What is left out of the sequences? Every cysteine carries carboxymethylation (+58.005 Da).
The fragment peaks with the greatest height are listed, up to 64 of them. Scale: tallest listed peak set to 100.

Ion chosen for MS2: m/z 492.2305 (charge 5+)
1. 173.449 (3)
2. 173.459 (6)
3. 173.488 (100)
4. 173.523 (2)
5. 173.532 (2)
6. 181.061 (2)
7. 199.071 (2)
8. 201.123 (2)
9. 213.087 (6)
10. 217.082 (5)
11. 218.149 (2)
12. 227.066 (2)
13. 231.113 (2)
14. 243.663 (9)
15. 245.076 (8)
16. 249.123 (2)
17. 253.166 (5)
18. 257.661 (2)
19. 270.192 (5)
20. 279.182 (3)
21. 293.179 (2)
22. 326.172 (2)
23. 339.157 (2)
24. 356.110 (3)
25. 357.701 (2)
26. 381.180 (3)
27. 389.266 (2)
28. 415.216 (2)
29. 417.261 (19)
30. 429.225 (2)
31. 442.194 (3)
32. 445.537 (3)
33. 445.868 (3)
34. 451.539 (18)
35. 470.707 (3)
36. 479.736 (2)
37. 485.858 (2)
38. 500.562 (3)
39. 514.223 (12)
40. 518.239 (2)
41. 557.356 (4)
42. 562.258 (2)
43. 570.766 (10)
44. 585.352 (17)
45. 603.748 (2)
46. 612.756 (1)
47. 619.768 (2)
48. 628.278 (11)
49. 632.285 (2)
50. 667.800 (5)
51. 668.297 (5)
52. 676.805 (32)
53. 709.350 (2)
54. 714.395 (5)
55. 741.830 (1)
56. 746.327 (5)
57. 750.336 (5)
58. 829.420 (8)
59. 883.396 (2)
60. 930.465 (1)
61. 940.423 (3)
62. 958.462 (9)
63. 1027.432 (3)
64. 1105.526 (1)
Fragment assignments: 218.149 (y2 +AK) | 381.180 (y3 +M[+31.9898]) | 518.239 (y4 +H) | 632.285 (y5 +N) | 746.327 (y6 +N) | 442.194 (y7 2+ +H) | 470.707 (y8 2+ +G) | 1027.432 (y9 +S) | 514.223 (y9 2+) | 570.766 (y10 2+ +L) | 628.278 (y11 2+ +D) | 676.805 (y12 2+ +P) | 451.539 (y12 3+) | 750.336 (y13 2+ +F) | 500.562 (y13 3+) | 270.192 (b2 +LR) | 417.261 (b3 +F) | 257.661 (b4 2+ +P) | 585.352 (b5 +A) | 293.179 (b5 2+) | 714.395 (b6 +E) | 357.701 (b6 2+) | 829.420 (b7 +D) | 415.216 (b7 2+) | 958.462 (b8 +E) | 479.736 (b8 2+) | 1105.526 (b9 +F) | 201.123 (y2-NH3) | 562.258 (y10-NH3 2+) | 619.768 (y11-NH3 2+) | 667.800 (y12-H2O 2+) | 668.297 (y12-NH3 2+) | 741.830 (y13-NH3 2+) | 253.166 (b2-NH3) | 389.266 (a3) | 557.356 (a5) | 930.465 (a8) | 213.087 (int. PD) | 217.082 (int. ED-CO) | 227.066 (int. ED-H2O) | 245.076 (int. ED) | 326.172 (int. PDL)
Proposed sequence: LRFPAEDEFPDLSGHNNHM[+31.9898]AK (confidence 90%)
Calculated monoisotopic mass: 2456.1179 Da
Organism: Sus scrofa
Order not fixed by the main ion series: L1-R2, A20-K21

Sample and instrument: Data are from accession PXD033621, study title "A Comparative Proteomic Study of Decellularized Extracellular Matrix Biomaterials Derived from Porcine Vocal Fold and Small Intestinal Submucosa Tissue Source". The material is from Sus scrofa. Conditions of this sample: material: small intestinal submucosa; treatment: decellularized (commercial). Peptides were generated by digestion with trypsin. Spectra from Orbitrap Fusion.